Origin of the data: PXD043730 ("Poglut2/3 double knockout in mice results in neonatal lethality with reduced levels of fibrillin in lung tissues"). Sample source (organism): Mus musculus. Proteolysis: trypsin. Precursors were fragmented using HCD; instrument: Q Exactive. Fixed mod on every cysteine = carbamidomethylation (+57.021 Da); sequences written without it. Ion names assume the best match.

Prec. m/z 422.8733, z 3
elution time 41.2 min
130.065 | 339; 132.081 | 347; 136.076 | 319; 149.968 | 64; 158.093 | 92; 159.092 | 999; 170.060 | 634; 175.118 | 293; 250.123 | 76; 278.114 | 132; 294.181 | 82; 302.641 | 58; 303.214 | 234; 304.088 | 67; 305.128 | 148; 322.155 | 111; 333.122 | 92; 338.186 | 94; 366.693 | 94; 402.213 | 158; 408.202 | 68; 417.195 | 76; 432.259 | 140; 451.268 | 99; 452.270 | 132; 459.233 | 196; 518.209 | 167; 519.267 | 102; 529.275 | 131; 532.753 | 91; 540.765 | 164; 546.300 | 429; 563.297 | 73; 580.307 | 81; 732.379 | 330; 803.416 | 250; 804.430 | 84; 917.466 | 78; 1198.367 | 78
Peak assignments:
175.118: y1 +R
303.214: y2 +K
432.259: y3 +E
546.300: y4 +N
732.379: y5 +W
366.693: y5++
803.416: y6 +A
402.213: y6++
917.466: y7 +N
459.233: y7++
540.765: y8++ +Y
158.093: y1-NH3
529.275: y4-NH3
518.209: b4-NH3
322.155: a2
417.195: precursor-NH3+++
278.114: internal YN
136.076: Y immonium
159.092: W immonium
Top hit: WYNAWNEKR - almost certain, 99%
Calculated mass: 1265.5942 Da; Backbone bonds with an ion: 8 of 8; Protein's organism: Mus musculus; Precursor neutral mass: 1265.598 Da; Residues whose order the peaks leave open: none